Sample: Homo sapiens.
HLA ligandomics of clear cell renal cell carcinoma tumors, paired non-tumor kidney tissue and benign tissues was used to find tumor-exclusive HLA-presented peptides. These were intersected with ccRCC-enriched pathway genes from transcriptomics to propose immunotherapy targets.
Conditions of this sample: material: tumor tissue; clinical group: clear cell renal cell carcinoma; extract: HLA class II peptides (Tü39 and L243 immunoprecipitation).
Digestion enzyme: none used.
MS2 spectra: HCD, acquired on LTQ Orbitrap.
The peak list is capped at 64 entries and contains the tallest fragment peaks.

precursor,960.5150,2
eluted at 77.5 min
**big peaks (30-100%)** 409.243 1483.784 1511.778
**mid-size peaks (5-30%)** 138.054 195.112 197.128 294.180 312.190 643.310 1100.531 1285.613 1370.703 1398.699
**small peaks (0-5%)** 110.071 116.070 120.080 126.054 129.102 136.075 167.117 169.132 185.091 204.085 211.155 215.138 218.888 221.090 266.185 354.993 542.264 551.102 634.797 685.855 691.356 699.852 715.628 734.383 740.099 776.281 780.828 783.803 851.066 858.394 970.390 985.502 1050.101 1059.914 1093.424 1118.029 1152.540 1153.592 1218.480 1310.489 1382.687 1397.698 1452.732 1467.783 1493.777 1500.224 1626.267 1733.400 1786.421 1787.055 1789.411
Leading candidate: PSSPAFRIEDANLIPPVP
Estimated confidence: very strong, 99%
Modifications: none; Formula: C88H138N22O26; Calculated monoisotopic mass: 1919.0153 Da; Mass error: +0.1 ppm; From protein: Thrombospondin-1 (THBS1, P07996); Residues: 54-71; Taxon: Homo sapiens; Precursor neutral mass: 1919.015 Da
Ions assigned: 409.243 (y4); 1483.784 (a14); 1511.778 (b14); 294.180 (y3-H2O); 1398.699 (b13); 1370.703 (a13); 1100.531 (b10); 197.128 (y2-H2O); 312.190 (y3); 195.112 (internal-PP); 643.310 (b12 2+); 1285.613 (b12); 985.502 (b9); 120.080 (immonium F); 116.070 (y1); 215.138 (y2); 634.797 (b12-NH3 2+); 699.852 (b13 2+); 1493.777 (b14-H2O); 167.117 (internal-PP-CO); 185.091 (b2)